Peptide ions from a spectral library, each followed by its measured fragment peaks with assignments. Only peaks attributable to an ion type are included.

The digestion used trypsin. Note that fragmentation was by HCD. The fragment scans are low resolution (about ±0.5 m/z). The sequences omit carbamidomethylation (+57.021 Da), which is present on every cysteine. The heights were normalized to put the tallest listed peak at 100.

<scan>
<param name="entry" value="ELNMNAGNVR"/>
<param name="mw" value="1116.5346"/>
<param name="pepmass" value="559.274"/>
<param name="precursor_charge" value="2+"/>
<mz_array>175.26 215.21 225.24 243.22 339.28 357.25 445.30 516.50 550.33 613.43 630.44 631.44 761.48 875.60</mz_array>
<intensity_array>25.1 65.7 20.5 27.6 62.6 32.2 57.5 71.0 21.5 13.2 100.0 12.6 59.8 61.9</intensity_array>
<ion>"y1" "a2" "b2-H2O" "b2" "b3-H2O" "b3" "y4" "y5" "precursor-H2O^2" "y6-NH3" "y6" "y6 iso1" "y7" "y8"</ion>
</scan>
Estimated probability: 0.99

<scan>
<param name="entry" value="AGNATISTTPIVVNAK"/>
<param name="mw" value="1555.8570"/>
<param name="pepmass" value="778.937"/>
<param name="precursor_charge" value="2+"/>
<mz_array>201.32 243.16 286.19 314.19 332.38 397.19 431.35 500.34 510.49 740.61 770.06 841.56 942.79 1029.72 1030.53 1142.82 1243.85 1244.97</mz_array>
<intensity_array>16.7 42.5 14.8 27.4 14.1 27.7 24.8 13.7 22.9 50.1 13.7 28.5 24.8 100.0 26.6 20.0 14.4 13.0</intensity_array>
<ion>"y2-NH3" "b3" "a4" "b4" "y3" "b5-H2O" "y4" "a6" "b6-H2O" "y7" "precursor-H2O^2" "y8" "y9" "y10" "y10 iso1" "y11" "y12" "y12 iso1"</ion>
</scan>
Estimated probability: 0.99